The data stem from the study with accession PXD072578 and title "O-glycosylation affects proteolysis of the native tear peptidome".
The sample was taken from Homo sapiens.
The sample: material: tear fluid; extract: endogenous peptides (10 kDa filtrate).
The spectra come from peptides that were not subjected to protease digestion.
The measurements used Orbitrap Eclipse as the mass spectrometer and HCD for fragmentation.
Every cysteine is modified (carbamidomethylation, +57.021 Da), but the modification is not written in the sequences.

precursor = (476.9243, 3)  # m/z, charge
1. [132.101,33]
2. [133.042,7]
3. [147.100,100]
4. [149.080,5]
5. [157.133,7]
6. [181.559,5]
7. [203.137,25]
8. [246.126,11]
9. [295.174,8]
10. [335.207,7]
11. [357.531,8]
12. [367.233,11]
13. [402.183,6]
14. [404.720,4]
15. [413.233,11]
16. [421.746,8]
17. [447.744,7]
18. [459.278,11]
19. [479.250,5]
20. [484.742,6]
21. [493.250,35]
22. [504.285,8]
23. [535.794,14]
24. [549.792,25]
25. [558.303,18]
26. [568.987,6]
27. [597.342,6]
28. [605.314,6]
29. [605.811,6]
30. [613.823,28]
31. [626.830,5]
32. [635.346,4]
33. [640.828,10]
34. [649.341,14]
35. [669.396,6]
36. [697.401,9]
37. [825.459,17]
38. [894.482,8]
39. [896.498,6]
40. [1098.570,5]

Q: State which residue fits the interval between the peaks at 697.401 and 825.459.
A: They sit 128.058 apart, and that matches glutamine (Q) (residue mass 128.059).

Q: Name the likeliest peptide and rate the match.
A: KRDSPIQCIQAI (prob. 0.99)

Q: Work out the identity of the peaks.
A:
- 132.101: y1
- 133.042: immonium C(cam)
- 203.137: y2
- 402.183: int(IQC)
- 404.720: b7-NH3++
- 413.233: b7++
- 484.742: b8-NH3++
- 493.250: b8++
- 549.792: b9++
- 605.314: b10-NH3++
- 605.811: b10-NH3++ isotope
- 613.823: b10++
- 640.828: b11-NH3++
- 649.341: b11++
- 697.401: b6
- 825.459: b7
- 1098.570: b9

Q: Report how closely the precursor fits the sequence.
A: The expected m/z is 476.9258, making the error -3.1 ppm.

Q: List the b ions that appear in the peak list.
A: b6, b7, b8, b9, b10 and b11.

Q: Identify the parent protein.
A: Lactotransferrin (LTF, P02788), residues 57 to 68.